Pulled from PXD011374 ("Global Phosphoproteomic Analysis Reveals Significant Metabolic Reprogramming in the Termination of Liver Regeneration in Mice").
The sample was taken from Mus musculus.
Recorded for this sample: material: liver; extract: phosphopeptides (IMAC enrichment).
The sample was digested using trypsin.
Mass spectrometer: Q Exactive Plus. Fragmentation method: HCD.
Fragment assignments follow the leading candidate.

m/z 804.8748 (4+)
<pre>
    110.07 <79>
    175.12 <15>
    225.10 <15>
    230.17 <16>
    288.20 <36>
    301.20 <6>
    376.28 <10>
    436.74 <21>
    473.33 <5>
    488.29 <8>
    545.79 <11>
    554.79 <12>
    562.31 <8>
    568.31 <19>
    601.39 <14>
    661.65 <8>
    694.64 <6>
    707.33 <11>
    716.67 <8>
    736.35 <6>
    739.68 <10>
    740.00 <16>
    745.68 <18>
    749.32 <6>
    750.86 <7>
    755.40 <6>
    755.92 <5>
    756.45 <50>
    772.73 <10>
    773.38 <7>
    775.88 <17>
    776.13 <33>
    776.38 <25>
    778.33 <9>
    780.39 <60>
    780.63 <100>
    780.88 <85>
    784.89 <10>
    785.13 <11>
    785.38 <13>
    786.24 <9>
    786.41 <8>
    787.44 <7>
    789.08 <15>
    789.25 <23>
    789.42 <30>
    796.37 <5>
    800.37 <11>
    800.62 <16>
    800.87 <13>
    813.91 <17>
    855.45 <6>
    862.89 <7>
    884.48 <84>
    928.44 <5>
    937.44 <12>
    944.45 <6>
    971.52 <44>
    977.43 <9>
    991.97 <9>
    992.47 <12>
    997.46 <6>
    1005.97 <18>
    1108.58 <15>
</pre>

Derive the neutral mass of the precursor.
Computed: 3215.470 Da. Method: (m/z − 1.00728) × 4.

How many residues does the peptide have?
27 residues.

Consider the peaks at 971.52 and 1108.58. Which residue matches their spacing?
The step is 137.06; histidine (H) has residue mass 137.06 and matches it.

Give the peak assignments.
175.12 y1 +R | 288.20 y2 +I | 488.29 y4 +AE | 787.44 y7 +GLE | 884.48 y8 +P | 971.52 y9 +S | 1108.58 y10 +H | 554.79 y10^2 | 992.47 y17^2 | 301.20 b1 +(tmt)-A | 562.31 b4 +SSS | 436.74 b7^2 +PGR | 862.89 b14^2 | 749.32 b18^3 | 778.33 b19^3 +S | 545.79 y10-H2O^2 | 855.45 b7-NH3 | 568.31 b10-H3PO4^2 | 796.37 b13-H2O^2 | 813.91 b14-H3PO4^2 | 937.44 b16-H3PO4^2 | 977.43 b16-H2O^2 | 1005.97 b17-H3PO4^2 | 780.39 prec-H3PO4^4 | 800.37 prec-H2O^4 | 800.62 prec-NH3^4 | 225.10 SH internal | 110.07 imm. H | 230.17 tag ion | 780.63 prec-H3PO4^4 13C | 780.88 prec-H3PO4^4 13C2 | 800.87 prec-NH3^4 13C

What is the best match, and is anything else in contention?
* (tmt)-ASSSPGRPPS(ph)FTQDC(cam)SHHSPGLEAEIR (prob. 0.95)

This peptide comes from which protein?
FERM, ARHGEF and pleckstrin domain-containing protein 2 (Farp2, Q91VS8), residues 1025 to 1051.

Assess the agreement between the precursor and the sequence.
m/z (calc) = 804.8737; error = +1.3 ppm.